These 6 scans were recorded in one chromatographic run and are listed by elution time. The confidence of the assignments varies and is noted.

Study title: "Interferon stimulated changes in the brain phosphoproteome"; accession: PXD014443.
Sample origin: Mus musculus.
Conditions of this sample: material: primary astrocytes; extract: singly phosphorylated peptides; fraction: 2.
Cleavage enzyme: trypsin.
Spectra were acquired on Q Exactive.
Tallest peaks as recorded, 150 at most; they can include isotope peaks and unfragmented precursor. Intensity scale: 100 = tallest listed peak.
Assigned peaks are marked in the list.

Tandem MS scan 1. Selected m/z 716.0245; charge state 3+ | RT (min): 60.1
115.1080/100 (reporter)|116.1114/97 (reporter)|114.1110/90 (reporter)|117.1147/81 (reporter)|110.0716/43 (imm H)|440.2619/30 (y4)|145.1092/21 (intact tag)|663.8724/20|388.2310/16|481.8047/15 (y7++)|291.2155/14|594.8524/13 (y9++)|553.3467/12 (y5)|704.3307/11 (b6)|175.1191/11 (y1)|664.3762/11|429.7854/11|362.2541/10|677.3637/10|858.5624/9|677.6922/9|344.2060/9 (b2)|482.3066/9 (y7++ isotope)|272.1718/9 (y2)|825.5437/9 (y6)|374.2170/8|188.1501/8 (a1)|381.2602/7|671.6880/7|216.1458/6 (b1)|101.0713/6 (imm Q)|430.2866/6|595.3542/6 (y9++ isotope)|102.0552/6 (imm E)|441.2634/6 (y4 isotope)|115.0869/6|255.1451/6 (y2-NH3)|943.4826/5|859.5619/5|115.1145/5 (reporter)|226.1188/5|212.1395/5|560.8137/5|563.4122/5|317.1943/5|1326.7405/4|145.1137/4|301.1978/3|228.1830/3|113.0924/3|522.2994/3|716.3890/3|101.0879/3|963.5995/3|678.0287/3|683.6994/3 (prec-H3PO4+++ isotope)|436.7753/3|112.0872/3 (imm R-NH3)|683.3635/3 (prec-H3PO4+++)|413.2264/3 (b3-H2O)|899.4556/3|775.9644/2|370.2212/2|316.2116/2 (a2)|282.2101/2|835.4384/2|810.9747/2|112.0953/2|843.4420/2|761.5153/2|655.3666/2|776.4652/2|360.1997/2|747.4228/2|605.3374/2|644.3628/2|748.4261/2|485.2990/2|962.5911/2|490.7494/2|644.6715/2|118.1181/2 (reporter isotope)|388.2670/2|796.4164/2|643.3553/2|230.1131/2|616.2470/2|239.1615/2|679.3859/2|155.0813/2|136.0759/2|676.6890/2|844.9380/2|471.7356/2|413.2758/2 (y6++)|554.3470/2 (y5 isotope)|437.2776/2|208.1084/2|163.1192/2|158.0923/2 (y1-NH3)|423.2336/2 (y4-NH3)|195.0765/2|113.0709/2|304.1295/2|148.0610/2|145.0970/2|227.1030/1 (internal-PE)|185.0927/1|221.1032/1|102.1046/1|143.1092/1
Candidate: [iTRAQ4plex]-AQSGTDSS[Phospho]PEHK[iTRAQ4plex]IPAPR
Conf.: possible
Other candidates: [iTRAQ4plex]-AQSGTDS[Phospho]SPEHK[iTRAQ4plex]IPAPR [possible]; [iTRAQ4plex]-AQS[Phospho]GTDSSPEHK[iTRAQ4plex]IPAPR [unlikely]
The site of the modification is ambiguous.

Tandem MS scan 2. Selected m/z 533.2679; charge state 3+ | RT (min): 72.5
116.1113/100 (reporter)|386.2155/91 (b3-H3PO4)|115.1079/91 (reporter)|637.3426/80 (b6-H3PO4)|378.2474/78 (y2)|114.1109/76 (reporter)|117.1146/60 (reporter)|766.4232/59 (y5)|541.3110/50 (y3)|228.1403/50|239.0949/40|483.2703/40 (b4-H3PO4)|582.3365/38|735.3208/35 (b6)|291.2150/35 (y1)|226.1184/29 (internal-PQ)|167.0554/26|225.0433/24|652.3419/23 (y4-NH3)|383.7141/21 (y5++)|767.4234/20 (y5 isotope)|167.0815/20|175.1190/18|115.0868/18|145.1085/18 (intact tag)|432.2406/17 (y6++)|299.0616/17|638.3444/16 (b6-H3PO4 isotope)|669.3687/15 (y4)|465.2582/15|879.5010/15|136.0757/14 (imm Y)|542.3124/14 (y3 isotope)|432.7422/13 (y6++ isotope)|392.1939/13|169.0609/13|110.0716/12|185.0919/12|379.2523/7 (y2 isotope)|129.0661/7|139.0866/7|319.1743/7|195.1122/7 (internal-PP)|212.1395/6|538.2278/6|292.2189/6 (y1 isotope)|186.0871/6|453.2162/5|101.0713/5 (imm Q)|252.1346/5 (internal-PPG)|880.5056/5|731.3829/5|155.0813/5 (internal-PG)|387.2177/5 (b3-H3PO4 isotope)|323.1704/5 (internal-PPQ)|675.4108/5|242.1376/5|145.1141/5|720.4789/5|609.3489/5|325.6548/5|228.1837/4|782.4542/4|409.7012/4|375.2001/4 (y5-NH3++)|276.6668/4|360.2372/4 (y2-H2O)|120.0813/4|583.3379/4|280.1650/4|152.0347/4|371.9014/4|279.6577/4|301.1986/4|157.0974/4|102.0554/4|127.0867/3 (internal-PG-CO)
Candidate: [iTRAQ4plex]-TAS[Phospho]PPGPPQYSK[iTRAQ4plex]
Conf.: probable
Other candidates: [iTRAQ4plex]-T[Phospho]ASPPGPPQYSK[iTRAQ4plex] [unlikely]
The site of the modification is ambiguous.
Theoretical neutral mass: 1596.7793 Da
Backbone bonds with an ion: 6 of 11
Residues whose order the peaks leave open: T1-G6

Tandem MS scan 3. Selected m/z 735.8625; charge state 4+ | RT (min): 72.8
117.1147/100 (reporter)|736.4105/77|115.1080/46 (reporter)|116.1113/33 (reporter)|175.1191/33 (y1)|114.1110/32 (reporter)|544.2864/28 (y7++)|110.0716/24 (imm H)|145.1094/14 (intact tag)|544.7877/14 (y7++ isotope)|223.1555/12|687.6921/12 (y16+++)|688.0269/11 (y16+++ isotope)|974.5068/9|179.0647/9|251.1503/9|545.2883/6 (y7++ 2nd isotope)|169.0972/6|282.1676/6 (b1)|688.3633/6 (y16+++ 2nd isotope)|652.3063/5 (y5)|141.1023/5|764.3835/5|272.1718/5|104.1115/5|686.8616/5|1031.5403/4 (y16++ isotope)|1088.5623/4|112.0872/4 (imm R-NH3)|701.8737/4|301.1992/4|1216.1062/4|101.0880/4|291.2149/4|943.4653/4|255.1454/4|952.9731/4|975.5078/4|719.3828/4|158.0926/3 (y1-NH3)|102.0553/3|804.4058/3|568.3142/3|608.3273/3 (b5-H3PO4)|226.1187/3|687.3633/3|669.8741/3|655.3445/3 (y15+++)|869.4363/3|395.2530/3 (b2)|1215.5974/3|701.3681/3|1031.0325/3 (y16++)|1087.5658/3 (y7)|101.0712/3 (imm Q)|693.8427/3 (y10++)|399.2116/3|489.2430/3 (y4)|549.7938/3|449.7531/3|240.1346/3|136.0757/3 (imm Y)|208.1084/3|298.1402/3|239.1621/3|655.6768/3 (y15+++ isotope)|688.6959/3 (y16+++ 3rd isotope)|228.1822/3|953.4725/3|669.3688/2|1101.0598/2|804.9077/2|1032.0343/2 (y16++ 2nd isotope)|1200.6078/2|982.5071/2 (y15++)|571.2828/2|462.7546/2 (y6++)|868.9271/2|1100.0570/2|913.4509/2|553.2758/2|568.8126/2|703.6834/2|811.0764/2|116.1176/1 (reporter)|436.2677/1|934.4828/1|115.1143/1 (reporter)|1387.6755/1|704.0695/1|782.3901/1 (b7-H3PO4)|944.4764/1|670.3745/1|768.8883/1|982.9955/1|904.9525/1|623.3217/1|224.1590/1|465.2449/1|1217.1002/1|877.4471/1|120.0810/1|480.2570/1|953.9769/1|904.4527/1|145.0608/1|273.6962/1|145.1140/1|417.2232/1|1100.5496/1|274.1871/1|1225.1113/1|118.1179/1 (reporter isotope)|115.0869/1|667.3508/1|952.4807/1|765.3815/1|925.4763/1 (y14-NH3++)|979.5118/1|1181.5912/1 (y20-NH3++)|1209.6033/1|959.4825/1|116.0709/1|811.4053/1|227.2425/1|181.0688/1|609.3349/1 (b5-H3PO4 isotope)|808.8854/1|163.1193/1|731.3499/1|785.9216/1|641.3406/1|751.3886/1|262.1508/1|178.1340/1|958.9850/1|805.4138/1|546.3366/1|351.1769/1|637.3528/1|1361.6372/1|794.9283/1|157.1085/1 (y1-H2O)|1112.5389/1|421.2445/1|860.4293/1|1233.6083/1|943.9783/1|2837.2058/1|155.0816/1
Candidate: [iTRAQ4plex]-HLS[Phospho]GSSSPPPRNLPSDYK[iTRAQ4plex]YAQDR
Conf.: unlikely
Other candidates: [iTRAQ4plex]-HLSGSSS[Phospho]PPPRNLPSDYK[iTRAQ4plex]YAQDR [unlikely]; [iTRAQ4plex]-HLSGS[Phospho]SSPPPRNLPSDYK[iTRAQ4plex]YAQDR [unlikely]; [iTRAQ4plex]-HLSGSS[Phospho]SPPPRNLPSDYK[iTRAQ4plex]YAQDR [unlikely]
The site of the modification is ambiguous.

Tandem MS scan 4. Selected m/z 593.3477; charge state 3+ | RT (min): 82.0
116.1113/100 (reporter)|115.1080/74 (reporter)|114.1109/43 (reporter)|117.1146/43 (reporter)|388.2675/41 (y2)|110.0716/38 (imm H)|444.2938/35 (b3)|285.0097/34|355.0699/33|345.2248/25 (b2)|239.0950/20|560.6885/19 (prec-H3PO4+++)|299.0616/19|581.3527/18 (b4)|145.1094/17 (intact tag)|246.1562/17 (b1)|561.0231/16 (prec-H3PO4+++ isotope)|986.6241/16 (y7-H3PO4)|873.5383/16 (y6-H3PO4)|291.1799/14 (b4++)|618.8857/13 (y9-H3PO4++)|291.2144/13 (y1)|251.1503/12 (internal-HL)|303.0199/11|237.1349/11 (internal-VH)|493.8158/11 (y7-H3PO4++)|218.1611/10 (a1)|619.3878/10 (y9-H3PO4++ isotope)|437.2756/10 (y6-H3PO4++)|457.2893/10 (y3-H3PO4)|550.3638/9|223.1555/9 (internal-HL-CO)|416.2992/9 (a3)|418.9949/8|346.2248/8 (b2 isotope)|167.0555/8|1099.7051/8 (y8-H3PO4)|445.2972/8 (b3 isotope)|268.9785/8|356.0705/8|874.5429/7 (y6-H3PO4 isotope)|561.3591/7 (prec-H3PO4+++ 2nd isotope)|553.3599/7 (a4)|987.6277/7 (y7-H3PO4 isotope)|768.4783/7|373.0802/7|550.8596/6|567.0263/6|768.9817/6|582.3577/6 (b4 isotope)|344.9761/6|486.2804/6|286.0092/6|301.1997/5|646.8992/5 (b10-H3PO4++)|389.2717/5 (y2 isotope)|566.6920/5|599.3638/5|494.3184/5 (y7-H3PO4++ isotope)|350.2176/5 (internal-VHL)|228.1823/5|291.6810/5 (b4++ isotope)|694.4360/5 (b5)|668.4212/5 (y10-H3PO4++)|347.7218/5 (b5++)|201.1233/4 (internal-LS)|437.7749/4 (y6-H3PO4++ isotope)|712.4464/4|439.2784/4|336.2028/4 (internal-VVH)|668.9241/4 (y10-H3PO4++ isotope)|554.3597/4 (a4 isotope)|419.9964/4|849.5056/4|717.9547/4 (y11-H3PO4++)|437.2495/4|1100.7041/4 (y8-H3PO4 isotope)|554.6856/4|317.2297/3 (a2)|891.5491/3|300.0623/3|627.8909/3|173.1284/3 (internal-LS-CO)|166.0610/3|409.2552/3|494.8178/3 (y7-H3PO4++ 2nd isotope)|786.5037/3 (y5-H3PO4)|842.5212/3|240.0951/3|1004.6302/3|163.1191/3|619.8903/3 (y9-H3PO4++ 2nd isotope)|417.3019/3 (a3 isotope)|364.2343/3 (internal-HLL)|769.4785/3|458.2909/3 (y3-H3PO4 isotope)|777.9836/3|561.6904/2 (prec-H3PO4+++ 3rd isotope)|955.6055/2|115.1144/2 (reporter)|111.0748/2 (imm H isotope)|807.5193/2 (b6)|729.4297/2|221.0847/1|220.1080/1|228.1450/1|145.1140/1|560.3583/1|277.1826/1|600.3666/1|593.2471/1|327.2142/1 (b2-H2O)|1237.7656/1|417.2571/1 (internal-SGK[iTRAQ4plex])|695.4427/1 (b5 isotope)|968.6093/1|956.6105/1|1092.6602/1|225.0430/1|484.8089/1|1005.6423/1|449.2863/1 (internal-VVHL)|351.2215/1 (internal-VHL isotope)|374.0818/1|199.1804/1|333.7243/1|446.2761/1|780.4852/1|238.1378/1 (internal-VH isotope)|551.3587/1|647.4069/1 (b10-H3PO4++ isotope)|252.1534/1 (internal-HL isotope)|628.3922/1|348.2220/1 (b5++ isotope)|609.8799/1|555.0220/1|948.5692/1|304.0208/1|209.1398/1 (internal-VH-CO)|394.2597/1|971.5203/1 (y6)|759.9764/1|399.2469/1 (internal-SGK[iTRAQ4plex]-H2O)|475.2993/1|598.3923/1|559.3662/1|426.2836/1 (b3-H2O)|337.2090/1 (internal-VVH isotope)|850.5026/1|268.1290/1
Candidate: [iTRAQ4plex]-TVVHLLSGK[iTRAQ4plex]S[Phospho]PK[iTRAQ4plex]
Conf.: probable
Other candidates: [iTRAQ4plex]-TVVHLLS[Phospho]GK[iTRAQ4plex]SPK[iTRAQ4plex] [unlikely]
The site of the modification is ambiguous.
Theoretical neutral mass: 1777.0228 Da
Backbone bonds with an ion: 8 of 11
Residues whose order the peaks leave open: S7-S10

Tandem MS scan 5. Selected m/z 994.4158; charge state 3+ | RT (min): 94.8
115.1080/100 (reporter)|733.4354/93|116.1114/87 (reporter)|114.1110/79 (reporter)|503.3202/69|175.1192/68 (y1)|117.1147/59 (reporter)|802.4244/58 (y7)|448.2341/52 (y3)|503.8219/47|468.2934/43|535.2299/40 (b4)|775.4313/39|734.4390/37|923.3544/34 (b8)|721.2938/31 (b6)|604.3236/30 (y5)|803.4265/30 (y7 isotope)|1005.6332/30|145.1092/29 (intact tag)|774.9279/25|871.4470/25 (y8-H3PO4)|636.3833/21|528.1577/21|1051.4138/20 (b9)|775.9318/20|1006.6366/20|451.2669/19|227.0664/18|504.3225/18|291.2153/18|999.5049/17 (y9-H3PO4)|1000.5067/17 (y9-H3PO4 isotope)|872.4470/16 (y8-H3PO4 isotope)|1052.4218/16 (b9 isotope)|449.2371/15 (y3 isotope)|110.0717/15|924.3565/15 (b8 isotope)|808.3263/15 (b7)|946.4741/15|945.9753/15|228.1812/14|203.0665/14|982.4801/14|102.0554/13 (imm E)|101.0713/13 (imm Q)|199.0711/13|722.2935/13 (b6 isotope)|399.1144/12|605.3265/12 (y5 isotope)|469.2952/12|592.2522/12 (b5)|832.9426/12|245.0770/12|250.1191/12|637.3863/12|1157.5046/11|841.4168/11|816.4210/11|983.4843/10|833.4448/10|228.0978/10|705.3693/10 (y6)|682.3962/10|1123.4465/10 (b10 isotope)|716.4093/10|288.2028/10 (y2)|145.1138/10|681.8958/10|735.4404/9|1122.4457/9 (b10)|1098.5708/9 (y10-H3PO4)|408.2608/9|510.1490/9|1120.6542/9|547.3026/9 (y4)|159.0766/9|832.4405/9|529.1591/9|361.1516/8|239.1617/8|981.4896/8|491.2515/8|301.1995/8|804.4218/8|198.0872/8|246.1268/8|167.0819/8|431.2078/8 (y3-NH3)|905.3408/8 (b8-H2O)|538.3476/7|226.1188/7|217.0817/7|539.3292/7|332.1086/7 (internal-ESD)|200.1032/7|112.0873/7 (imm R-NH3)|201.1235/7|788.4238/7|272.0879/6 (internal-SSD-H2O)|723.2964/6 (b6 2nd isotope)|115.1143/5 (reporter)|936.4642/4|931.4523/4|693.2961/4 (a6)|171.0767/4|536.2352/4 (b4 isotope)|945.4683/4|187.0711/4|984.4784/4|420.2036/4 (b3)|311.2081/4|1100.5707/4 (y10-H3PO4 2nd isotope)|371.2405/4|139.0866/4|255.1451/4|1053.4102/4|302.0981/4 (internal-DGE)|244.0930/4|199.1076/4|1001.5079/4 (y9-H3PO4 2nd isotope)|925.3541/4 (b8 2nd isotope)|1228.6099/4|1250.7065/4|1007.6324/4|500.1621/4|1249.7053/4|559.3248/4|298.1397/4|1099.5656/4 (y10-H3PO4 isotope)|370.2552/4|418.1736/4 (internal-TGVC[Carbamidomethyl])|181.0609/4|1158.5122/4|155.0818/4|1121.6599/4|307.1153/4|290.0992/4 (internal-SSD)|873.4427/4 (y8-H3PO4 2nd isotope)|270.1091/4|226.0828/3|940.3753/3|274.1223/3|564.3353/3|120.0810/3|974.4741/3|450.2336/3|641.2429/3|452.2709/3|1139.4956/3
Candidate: [iTRAQ4plex]-MGSDGESDQASGTSSDEVQS[Phospho]PTGVC[Carbamidomethyl]LR
Conf.: confident
Theoretical neutral mass: 2980.2185 Da
Backbone bonds with an ion: 15 of 26
Residues whose order the peaks leave open: M1-S3, S11-S20

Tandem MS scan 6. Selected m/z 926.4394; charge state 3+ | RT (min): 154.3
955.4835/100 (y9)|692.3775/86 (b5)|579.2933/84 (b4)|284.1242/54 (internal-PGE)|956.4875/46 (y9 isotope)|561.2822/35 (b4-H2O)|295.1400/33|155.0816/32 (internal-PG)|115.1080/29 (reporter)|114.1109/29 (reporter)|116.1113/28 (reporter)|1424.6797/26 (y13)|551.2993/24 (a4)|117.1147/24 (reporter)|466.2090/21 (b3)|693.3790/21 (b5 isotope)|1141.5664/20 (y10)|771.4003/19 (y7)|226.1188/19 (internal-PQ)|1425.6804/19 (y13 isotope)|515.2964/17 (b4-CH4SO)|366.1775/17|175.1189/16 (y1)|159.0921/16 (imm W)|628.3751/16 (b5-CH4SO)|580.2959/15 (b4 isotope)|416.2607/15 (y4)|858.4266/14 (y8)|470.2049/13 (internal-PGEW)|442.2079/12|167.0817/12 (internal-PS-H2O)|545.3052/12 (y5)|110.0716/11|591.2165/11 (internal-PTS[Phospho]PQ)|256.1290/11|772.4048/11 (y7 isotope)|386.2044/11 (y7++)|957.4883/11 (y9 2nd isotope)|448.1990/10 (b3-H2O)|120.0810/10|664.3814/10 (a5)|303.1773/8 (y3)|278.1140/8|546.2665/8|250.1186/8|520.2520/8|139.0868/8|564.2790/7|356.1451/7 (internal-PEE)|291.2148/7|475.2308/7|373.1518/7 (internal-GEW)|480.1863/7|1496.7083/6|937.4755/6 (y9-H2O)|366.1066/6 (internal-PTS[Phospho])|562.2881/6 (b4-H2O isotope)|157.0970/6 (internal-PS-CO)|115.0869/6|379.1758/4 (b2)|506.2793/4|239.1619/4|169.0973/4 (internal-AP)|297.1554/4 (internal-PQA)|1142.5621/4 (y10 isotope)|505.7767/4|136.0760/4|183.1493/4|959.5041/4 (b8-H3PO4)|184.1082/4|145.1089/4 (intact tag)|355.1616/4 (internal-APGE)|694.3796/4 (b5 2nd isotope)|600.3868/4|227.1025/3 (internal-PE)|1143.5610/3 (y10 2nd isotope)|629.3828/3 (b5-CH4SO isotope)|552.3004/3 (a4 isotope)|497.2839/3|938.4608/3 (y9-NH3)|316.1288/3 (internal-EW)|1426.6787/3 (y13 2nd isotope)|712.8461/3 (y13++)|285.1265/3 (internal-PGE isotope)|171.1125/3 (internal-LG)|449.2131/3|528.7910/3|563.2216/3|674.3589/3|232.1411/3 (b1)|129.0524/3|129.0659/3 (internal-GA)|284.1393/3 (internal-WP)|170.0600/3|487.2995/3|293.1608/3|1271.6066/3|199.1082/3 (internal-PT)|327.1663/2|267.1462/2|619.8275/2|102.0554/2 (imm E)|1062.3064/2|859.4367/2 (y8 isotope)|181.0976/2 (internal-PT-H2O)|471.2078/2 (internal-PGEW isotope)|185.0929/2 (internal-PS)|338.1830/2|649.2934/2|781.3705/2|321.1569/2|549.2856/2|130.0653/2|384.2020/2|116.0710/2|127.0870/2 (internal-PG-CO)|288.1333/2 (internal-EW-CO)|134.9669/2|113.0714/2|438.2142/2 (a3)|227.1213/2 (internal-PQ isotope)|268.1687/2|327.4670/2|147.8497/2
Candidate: [iTRAQ4plex]-SM[Oxidation]SLIPTS[Phospho]PQAPGEWPSPEELGAR
Conf.: likely
Other candidates: [iTRAQ4plex]-SM[Oxidation]SLIPT[Phospho]SPQAPGEWPSPEELGAR [unlikely]
The site of the modification is ambiguous.